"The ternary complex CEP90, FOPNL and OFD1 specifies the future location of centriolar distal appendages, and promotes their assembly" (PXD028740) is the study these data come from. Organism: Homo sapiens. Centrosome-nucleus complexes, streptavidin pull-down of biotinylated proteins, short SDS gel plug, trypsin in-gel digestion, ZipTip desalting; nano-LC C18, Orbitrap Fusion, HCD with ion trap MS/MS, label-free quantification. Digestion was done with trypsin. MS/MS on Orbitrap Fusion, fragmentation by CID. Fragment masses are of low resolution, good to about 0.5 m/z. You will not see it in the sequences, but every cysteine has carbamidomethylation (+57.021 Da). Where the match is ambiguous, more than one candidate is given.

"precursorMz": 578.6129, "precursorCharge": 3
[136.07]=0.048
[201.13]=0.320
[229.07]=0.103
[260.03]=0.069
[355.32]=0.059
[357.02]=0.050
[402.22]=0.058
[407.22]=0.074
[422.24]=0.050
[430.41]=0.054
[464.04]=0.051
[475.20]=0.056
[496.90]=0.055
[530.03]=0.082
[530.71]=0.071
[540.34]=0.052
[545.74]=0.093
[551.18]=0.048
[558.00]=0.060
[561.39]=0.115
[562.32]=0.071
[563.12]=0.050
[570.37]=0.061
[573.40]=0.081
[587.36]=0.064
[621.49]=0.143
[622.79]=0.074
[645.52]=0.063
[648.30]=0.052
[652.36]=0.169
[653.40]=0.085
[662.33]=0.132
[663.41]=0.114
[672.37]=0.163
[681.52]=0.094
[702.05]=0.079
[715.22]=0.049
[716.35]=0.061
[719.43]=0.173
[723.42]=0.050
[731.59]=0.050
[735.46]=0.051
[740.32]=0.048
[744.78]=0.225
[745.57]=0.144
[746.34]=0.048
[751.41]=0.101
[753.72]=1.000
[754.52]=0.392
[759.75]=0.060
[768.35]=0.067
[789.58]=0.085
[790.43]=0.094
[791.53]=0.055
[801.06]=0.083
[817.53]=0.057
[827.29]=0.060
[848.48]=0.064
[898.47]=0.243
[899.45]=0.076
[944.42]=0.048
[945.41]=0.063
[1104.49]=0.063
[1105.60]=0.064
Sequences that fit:
#1 DIYTHWQQTSELGR: 99%
PTMs: none
Formula: C76H112N22O25
Precursor error: -0.0 ppm
Explained intensity: 35%
Backbone bonds with an ion: 6 of 13
Species: Homo sapiens
Peptide ends: one end was not made by the enzyme
Residues whose order the peaks leave open: D1-I2, Y3-T4, W6-Q7, S10-R14
Marked peaks: [(753.72, "y12^2"), (201.13, "a2"), (621.49, "y10^2"), (662.33, "y6"), (561.39, "y5"), (229.07, "b2"), (790.43, "y7"), (801.06, "y13-H2O^2"), (587.36, "b9^2"), (1104.49, "y9"), (475.20, "b4-H2O"), (791.53, "y7+i"), (136.07, "imm(Y)"), (944.42, "b7")]